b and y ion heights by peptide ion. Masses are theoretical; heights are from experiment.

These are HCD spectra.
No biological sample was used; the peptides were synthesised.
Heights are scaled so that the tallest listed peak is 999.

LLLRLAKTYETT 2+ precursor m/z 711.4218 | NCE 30
- 120.07  207 y1
- 221.11  637 y2
- 227.18  310 b2
- 340.26  52 b3
- 350.16  138 y3
- 404.79  34 b7 2+
- 455.32  241 b8 2+
- 496.36  258 b4
- 513.22  52 y4
- 536.85  258 b9 2+
- 601.37  775 b10 2+
- 609.44  224 b5
- 614.27  52 y5
- 651.89  879 b11 2+
- 654.88  52 y11 2+
- 680.48  999 b6
- 742.36  172 y6
- 808.58  913 b7
- 909.62  431 b8
- 1072.69  310 b9
- 1195.67  121 y10
- 1201.73  413 b10

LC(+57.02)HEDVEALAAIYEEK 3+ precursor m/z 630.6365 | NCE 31
- 147.11  80 y1
- 276.16  190 y2
- 328.13  30 b5 2+
- 341.18  20 y5 2+
- 376.69  20 y6 2+
- 377.66  20 b6 2+
- 405.20  130 y3
- 411.18  20 b3
- 412.21  20 y7 2+
- 442.18  130 b7 2+
- 477.70  380 b8 2+
- 534.24  200 b9 2+
- 540.22  40 b4
- 568.26  629 y4
- 569.76  110 b10 2+
- 605.28  20 b11 2+
- 655.25  190 b5
- 681.35  470 y5
- 752.38  869 y6
- 754.32  220 b6
- 823.42  999 y7
- 883.36  330 b7
- 936.50  170 y8
- 954.40  889 b8
- 1007.54  100 y9
- 1067.48  140 b9
- 1138.52  60 b10
- 1209.56  60 b11

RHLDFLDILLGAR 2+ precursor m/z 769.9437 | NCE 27
- 175.12  140 y1
- 246.16  20 y2
- 294.17  30 b2
- 303.18  40 y3
- 407.25  50 b3
- 416.26  20 y4
- 449.23  20 b7 2+
- 505.77  50 b8 2+
- 522.28  999 b4
- 529.35  20 y5
- 562.32  60 b9 2+
- 618.86  20 b10 2+
- 642.43  879 y6
- 647.37  40 b11 2+
- 669.35  30 b5
- 691.89  200 y12 2+
- 757.46  40 y7
- 782.43  40 b6
- 870.54  30 y8
- 897.46  749 b7
- 1010.54  50 b8
- 1017.61  749 y9
- 1123.63  70 b9
- 1132.64  60 y10
- 1236.71  60 b10
- 1245.72  50 y11
- 1364.77  90 b12
- 1382.78  250 y12

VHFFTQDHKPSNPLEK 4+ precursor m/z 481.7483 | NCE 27
- 147.11  219 y1
- 237.13  999 b2
- 243.65  656 y4 2+
- 276.16  187 y2
- 350.53  94 y9 3+
- 384.20  219 b3
- 388.87  31 y10 3+
- 389.24  125 y3
- 392.71  62 y7 2+
- 442.22  31 b11 3+
- 456.76  62 y8 2+
- 465.24  125 y12 3+
- 480.23  62 b12 3+
- 486.29  905 y4
- 512.58  156 b13 3+
- 514.26  156 y13 3+
- 525.29  250 y9 2+
- 531.27  125 b4
- 550.28  31 b14 3+
- 563.29  812 y14 3+
- 570.78  62 b9 2+
- 582.80  219 y10 2+
- 593.29  94 b15 3+
- 608.97  250 y15 3+
- 632.32  62 b5
- 646.83  94 y11 2+
- 662.83  187 b11 2+
- 697.36  468 y12 2+
- 719.85  156 b12 2+
- 770.89  156 y13 2+
- 784.42  250 y7
- 875.40  31 b7

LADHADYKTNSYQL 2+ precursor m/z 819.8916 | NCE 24
- 185.13  31 b2
- 260.16  285 y2
- 300.16  20 b3
- 423.22  61 y3
- 437.21  194 b4
- 508.25  245 b5
- 510.26  31 y4
- 608.78  31 b11 2+
- 623.28  285 b6
- 624.30  71 y5
- 670.32  387 y11 2+
- 690.31  143 b12 2+
- 725.35  61 y6
- 727.83  316 y12 2+
- 754.34  999 b13 2+
- 763.35  235 y13 2+
- 786.34  224 b7
- 853.44  102 y7
- 914.44  122 b8
- 1015.48  41 b9
- 1016.50  173 y8
- 1129.53  71 b10
- 1131.53  214 y9
- 1202.57  224 y10
- 1216.56  112 b11
- 1379.62  285 b12

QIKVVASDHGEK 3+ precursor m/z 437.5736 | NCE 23
- 147.11  400 y1
- 235.62  599 y4 2+
- 333.18  400 y3
- 336.65  400 y6 2+
- 372.17  400 y7 2+
- 421.70  400 y8 2+
- 470.24  400 y4
- 471.24  400 y9 2+
- 535.29  999 y10 2+
- 582.80  599 b11 2+
- 585.26  200 y5
- 672.29  799 y6
- 743.33  599 y7

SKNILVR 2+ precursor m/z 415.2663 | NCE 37
- 175.12  390 y1
- 216.13  160 b2
- 274.19  100 y2
- 330.18  60 b3
- 371.75  10 y6 2+
- 387.27  250 y3
- 500.36  330 y4
- 614.40  999 y5

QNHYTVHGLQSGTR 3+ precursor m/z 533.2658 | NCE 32
- 175.12  140 y1
- 243.11  40 b2
- 274.64  10 y5 2+
- 333.19  80 y3
- 380.17  40 b3
- 420.22  300 y4
- 428.23  619 y8 2+
- 440.71  40 b7 2+
- 469.22  70 b8 2+
- 477.76  60 y9 2+
- 525.76  30 b9 2+
- 543.23  20 b4
- 548.28  490 y5
- 609.81  260 y11 2+
- 644.28  30 b5
- 661.36  230 y6
- 678.34  210 y12 2+
- 718.38  999 y7
- 735.37  30 y13 2+
- 743.35  40 b6
- 855.44  160 y8
- 954.51  20 y9
- 1055.56  60 y10
- 1218.62  20 y11